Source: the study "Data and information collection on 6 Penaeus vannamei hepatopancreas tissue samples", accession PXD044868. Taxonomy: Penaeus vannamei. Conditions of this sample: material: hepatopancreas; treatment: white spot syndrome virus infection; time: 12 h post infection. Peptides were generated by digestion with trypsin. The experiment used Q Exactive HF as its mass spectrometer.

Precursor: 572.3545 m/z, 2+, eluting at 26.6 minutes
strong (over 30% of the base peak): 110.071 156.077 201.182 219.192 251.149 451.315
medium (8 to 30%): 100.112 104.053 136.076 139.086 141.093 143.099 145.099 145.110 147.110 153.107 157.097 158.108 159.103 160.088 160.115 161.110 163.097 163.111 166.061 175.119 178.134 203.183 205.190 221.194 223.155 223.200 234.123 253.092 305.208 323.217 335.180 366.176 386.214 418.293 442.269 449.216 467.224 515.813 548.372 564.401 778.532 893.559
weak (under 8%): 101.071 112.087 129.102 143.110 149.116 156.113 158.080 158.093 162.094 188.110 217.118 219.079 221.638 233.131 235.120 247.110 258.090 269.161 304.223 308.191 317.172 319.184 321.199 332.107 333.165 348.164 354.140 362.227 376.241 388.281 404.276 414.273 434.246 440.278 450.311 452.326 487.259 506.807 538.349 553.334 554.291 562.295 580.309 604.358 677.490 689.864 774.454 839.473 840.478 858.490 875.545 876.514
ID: LHDTLLK[+304.2054]
Certainty: 0.99
PTMs: an iTRAQ 8-plex tag on K7; Chemical formula: C45[13C]7H90N13[15N]O14; Calculated mass: 1142.6966 Da; Precursor mass error: -1.9 ppm; Matched intensity: 31%; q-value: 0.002; Residues the ladder does not order: none
Explained peaks: y1 451.32, y2 564.40, y3 677.49, y4 778.53, y5 893.56, y6++ 515.81, b2 251.15, b3 366.18, b4 467.22, b5 580.31, y5-H2O 875.55, y6-H2O++ 506.81, b3-H2O 348.16, b4-H2O 449.22, b5-H2O 562.30, a2 223.16, internal HDT 354.14, imm H 110.07